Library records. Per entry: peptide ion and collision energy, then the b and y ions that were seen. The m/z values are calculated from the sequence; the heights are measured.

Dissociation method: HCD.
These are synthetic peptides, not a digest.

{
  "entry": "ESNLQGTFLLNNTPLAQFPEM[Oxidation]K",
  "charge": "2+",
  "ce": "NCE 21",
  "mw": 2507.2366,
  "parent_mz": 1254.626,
  "mz": [1989.008, 1936.984, 1841.939, 1778.915, 1631.846, 1518.762, 1432.707, 1405.678, 1291.635, 1177.592, 1103.573, 1076.544, 990.489, 866.408, 795.371, 667.312, 520.244],
  "i": [25, 12, 12, 12, 25, 38, 25, 62, 25, 25, 25, 75, 25, 25, 25, 50, 100],
  "annotation": ["b18", "y17", "b17", "y15", "y14", "y13", "b13", "y12", "y11", "y10", "b10", "y9", "b9", "y7", "y6", "y5", "y4"]
}

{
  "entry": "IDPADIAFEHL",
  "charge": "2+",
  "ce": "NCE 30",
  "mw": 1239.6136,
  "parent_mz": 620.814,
  "mz": [1127.537, 1012.510, 915.457, 844.420, 729.393, 616.309, 564.272, 545.272, 512.235, 506.759, 398.203, 397.208, 326.171, 269.161, 229.118, 132.102],
  "i": [3, 23, 15, 23, 11, 23, 3, 10, 2, 100, 7, 7, 2, 17, 15, 2],
  "annotation": ["y10", "y9", "y8", "y7", "y6", "y5", "y10++", "y4", "b5", "y9++", "y3", "b4", "b3", "y2", "b2", "y1"]
}

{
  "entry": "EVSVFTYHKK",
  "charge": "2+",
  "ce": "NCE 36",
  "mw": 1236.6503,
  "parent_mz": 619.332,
  "mz": [1108.615, 1009.547, 922.515, 823.446, 676.378, 575.330, 554.811, 505.277, 461.761, 412.267, 316.150, 275.208, 229.118, 147.113],
  "i": [2, 72, 22, 100, 44, 27, 2, 8, 7, 53, 14, 26, 27, 10],
  "annotation": ["y9", "y8", "y7", "y6", "y5", "y4", "y9++", "y8++", "y7++", "y3", "b3", "y2", "b2", "y1"]
}

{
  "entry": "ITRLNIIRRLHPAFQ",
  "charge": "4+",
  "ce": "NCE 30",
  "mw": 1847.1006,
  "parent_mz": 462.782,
  "mz": [693.944, 579.013, 568.018, 518.995, 495.316, 462.965, 294.145, 147.076],
  "i": [1, 2, 65, 100, 9, 20, 2, 10],
  "annotation": ["b11++", "y14+++", "b14+++", "b13+++", "b12+++", "b11+++", "y2", "y1"]
}

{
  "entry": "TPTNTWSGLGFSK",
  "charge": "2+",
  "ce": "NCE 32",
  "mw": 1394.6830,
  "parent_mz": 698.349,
  "mz": [1294.643, 1197.590, 1096.542, 1015.484, 982.499, 958.463, 881.452, 695.372, 647.825, 608.340, 599.299, 551.319, 515.246, 491.753, 438.235, 414.198, 381.213, 300.155, 234.145, 199.108, 147.113],
  "i": [5, 62, 70, 6, 62, 3, 86, 100, 78, 56, 3, 15, 19, 3, 64, 27, 23, 19, 61, 76, 27],
  "annotation": ["y12", "y11", "y10", "b10", "y9", "b9", "y8", "y7", "y12++", "y6", "y11++", "y5", "b5", "y9++", "y4", "b4", "y3", "b3", "y2", "b2", "y1"]
}

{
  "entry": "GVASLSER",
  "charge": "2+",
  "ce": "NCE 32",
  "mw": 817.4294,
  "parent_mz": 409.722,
  "mz": [662.347, 644.325, 591.310, 504.278, 391.194, 304.162, 228.134, 175.119, 157.097],
  "i": [100, 10, 51, 23, 23, 3, 6, 17, 31],
  "annotation": ["y6", "b7", "y5", "y4", "y3", "y2", "b3", "y1", "b2"]
}

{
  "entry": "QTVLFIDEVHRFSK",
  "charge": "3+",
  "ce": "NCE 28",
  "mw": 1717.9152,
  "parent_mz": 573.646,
  "mz": [1277.664, 1130.595, 1017.511, 902.484, 795.936, 786.912, 773.442, 745.412, 695.878, 674.373, 639.336, 565.801, 537.314, 509.259, 451.746, 387.224, 381.213, 337.690, 329.182, 234.145, 230.114, 147.113],
  "i": [2, 2, 7, 4, 8, 3, 4, 35, 59, 13, 100, 52, 7, 19, 10, 6, 3, 4, 2, 3, 7, 15],
  "annotation": ["y10", "y9", "y8", "y7", "y13++", "b13++", "y6", "y12++", "y11++", "y5", "y10++", "y9++", "y4", "y8++", "y7++", "y6++", "y3", "y5++", "b3", "y2", "b2", "y1"]
}

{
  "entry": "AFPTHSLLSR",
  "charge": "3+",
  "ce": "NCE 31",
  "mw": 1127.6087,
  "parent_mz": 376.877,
  "mz": [813.458, 712.410, 575.351, 488.319, 455.759, 407.233, 375.235, 356.709, 262.151, 219.113, 175.119],
  "i": [21, 37, 100, 26, 10, 17, 24, 57, 12, 11, 15],
  "annotation": ["y7", "y6", "y5", "y4", "y8++", "y7++", "y3", "y6++", "y2", "b2", "y1"]
}

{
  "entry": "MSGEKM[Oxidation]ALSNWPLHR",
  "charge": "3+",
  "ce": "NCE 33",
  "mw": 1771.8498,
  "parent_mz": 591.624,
  "mz": [1093.590, 1065.470, 1022.553, 951.427, 909.469, 864.395, 822.437, 821.412, 777.896, 751.311, 749.385, 708.394, 684.864, 626.278, 533.239, 522.315, 455.238, 425.262, 411.722, 405.144, 376.159, 354.701, 312.178, 276.101, 261.661, 219.080, 175.119],
  "i": [2, 9, 2, 2, 16, 5, 10, 8, 4, 10, 7, 15, 5, 2, 6, 100, 2, 10, 1, 2, 2, 4, 9, 1, 15, 8, 18],
  "annotation": ["y9", "b10", "y8", "b9", "y7", "b8", "y6", "y14++", "y13++", "b7", "y12++", "y5", "y11++", "b11++", "b5", "y4", "y7++", "y3", "y6++", "b4", "b7++", "y5++", "y2", "b3", "y4++", "b2", "y1"]
}

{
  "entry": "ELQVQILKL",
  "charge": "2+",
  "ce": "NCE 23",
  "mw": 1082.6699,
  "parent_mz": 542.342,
  "mz": [841.551, 824.488, 713.492, 711.404, 614.424, 486.365, 421.279, 373.281, 260.197, 243.134, 132.102],
  "i": [37, 61, 65, 24, 66, 40, 17, 27, 100, 48, 49],
  "annotation": ["y7", "b7", "y6", "b6", "y5", "y4", "y7++", "y3", "y2", "b2", "y1"]
}